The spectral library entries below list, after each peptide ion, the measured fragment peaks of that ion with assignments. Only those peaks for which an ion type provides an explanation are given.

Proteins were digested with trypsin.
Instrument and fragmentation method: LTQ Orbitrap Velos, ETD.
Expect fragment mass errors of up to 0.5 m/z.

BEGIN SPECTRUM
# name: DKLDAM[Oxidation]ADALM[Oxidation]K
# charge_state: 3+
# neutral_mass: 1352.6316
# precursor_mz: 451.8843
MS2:
261.2;11 (c2)
374.3;33 (c3)
462.1;33 (z4)
488.9;100 (c4)
577.3;10 (z5)
611.9;28 (z11²⁺)
612.8;31 (c11²⁺)
707.3;29 (c6)
893.3;38 (c8)
964.4;18 (c9)
981.4;31 (z9)
1077.6;10 (c10)
1094.5;25 (z10)
1224.5;53 (c11)
END SPECTRUM
Posterior probability: 0.99